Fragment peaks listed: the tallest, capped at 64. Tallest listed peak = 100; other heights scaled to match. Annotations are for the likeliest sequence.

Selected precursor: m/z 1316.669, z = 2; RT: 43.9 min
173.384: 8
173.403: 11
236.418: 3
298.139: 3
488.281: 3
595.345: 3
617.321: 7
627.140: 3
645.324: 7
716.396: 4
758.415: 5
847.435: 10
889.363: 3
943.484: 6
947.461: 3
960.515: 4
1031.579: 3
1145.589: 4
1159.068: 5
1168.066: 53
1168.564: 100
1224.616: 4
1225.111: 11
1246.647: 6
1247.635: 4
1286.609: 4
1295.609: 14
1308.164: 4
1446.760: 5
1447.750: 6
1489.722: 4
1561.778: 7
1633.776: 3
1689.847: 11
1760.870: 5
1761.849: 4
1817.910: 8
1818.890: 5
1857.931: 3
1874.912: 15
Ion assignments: 488.281 [y4] | 617.321 [y5] | 716.396 [y6] | 847.435 [y7] | 960.515 [y8] | 1145.589 [y10] | 1246.647 [y11] | 1446.760 [y13] | 1561.778 [y14] | 1689.847 [y16] | 1760.870 [y17] | 1817.910 [y18] | 1874.912 [y19] | 1168.066 [y23 2+] | 1224.616 [y24 2+] | 595.345 [b6] | 758.415 [b7] | 943.484 [b10] | 1857.931 [y19-NH3] | 1159.068 [y23-H2O 2+] | 1168.564 [b13-H2O] | 1308.164 [prec-NH3 2+] | 298.139 [PEA internal] | 1225.111 [y24 2+ isotope]
Proposed peptide: LAIPEAYGGAGADSITNAIMVEELAR
Confidence in the match: firm, 99%
Runners-up: none in contention
Chemical formula: C114H186N30O39S

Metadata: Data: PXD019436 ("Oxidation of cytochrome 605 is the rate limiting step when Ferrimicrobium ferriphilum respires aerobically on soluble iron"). Source species: Ferrimicrobium acidiphilum DSM 19497. Recorded for this sample: run type: fraction series; strain: DSM 19497; material: cells; fraction: basic reverse phase fraction 11. Digestion of the proteins employed trypsin. Fragmentation by HCD; spectra measured on Orbitrap Fusion.